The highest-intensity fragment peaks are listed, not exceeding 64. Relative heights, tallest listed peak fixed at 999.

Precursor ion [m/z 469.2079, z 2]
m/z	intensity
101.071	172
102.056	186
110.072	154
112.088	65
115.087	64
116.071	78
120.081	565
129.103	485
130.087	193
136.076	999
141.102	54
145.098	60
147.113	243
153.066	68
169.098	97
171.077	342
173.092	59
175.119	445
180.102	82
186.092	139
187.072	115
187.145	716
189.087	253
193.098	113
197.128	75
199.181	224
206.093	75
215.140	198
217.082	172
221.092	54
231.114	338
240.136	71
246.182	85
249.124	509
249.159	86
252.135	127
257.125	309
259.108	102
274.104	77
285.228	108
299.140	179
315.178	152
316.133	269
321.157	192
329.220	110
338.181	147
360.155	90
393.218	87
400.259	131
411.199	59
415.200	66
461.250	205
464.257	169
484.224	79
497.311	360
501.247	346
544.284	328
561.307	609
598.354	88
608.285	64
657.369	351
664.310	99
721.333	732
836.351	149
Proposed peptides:
#1 TDGYYYR - near certain, 99%
Molecular formula: C43H56N10O14
Share of listed intensity explained: 28%
From protein: Lipoprotein (HMPREF9195_00249, A0AA87NRG9)
Residues: 242-248
Precursor neutral mass: 936.401 Da
Peak assignments: 112.088 R-NH3 immonium, 136.076 Y immonium, 175.119 y1, 189.087 a2, 217.082 b2, 274.104 b3, 321.157 y2-NH3, 338.181 y2, 484.224 y3-NH3, 501.247 y3, 664.310 y4, 721.333 y5, 836.351 y6

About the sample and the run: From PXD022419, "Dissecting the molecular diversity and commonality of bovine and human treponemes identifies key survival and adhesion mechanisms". Sample details: material: cell pellet. The digestion used trypsin. Note that the instrument was Q Exactive.